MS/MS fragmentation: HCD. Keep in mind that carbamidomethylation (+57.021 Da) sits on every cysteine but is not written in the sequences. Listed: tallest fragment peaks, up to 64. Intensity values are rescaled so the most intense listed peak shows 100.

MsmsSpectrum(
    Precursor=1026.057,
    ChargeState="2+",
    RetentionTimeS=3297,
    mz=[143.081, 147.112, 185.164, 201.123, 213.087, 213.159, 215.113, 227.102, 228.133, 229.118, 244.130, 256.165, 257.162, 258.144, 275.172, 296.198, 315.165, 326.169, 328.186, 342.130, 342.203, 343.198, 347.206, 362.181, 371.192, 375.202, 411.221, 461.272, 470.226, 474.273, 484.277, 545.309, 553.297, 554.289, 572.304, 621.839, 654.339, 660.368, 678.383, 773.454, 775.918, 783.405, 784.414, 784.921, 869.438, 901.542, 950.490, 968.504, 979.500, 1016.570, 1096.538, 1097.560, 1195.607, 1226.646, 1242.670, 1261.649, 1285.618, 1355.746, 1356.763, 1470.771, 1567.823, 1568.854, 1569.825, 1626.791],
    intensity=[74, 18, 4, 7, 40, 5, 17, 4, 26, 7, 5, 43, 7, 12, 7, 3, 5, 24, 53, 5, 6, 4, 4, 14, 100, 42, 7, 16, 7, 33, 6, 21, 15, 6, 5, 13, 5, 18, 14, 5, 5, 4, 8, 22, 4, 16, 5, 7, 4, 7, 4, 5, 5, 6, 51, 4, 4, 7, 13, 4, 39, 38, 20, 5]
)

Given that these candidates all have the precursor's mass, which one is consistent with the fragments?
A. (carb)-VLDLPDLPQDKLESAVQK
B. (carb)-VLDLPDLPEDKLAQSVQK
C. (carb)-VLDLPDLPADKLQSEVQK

B

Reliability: very high
Interpreted peaks:
371.192 b(3)
143.081 b(1)
1242.670 y(11)
256.165 b(2)
213.087 PD internal
1567.823 y(14)
228.133 VQ internal
326.169 DLP internal
660.368 y(6)
147.112 y(1)
461.272 y(4)
901.542 y(8)
678.383 y(12)²⁺
621.839 y(11)²⁺
258.144 y(2)-NH3
784.414 y(14)²⁺
257.162 y(2)-H2O
1016.570 y(9)
470.226 PEDK internal
275.172 y(2)
201.123 LD-CO internal
229.118 LD internal
1355.746 y(12)
342.203 LDL internal
484.277 b(4)
342.130 PED internal
315.165 QSV internal
773.454 y(7)
244.130 DK internal
775.918 y(14)-NH3²⁺
572.304 y(5)-NH3
1261.649 b(11)-NH3
1470.771 y(13)
343.198 a(3)
227.102 PE internal